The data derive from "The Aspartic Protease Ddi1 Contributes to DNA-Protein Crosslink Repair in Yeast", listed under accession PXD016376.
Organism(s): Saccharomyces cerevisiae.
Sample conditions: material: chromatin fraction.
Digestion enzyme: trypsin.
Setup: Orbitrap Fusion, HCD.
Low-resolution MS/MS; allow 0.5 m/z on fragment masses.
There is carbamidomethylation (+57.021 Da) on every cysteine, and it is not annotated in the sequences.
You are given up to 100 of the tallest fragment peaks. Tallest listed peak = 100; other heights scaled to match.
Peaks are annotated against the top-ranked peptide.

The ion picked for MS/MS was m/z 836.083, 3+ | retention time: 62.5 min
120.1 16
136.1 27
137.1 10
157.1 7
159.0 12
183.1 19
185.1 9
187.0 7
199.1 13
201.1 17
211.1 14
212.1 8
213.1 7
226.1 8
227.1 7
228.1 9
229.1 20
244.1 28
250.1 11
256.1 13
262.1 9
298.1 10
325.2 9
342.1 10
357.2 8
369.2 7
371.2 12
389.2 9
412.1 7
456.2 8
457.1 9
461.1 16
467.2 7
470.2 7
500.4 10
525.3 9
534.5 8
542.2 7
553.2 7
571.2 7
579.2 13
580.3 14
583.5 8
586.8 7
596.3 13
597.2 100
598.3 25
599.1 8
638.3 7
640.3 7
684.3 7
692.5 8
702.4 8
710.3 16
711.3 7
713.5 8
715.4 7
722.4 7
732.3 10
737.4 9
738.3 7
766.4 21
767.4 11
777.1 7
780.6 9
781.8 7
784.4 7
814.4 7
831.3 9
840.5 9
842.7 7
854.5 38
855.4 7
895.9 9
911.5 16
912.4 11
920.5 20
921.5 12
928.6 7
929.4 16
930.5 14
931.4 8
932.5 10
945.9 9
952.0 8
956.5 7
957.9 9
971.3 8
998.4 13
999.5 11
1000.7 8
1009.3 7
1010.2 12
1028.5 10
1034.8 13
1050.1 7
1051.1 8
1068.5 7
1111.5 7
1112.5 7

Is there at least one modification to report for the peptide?
Yes, list a heavy SILAC label on K21.

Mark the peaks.
136.1 [imm Y]; 159.0 [imm W]; 256.1 [y2]; 371.2 [y3]; 467.2 [b4]; 579.2 [b9 2+ or y5-H2O]; 580.3 [b5]; 597.2 [y5]; 598.3 [y5 isotope]; 684.3 [b11-H2O 2+]; 710.3 [y6]; 711.3 [y6 isotope]; 766.4 [b6]; 767.4 [b6 isotope]; 920.5 [y8]; 921.5 [y8 isotope]; 929.4 [b7]; 1028.5 [b8]; 1068.5 [b18 2+]

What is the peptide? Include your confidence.
  HDLTLWYVENNSNPLLPEDTK[+8.0142] | near certain, 99%

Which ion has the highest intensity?
Identity of m/z 597.2: y5 - the last 5 residues (PEDTK), charge 1+.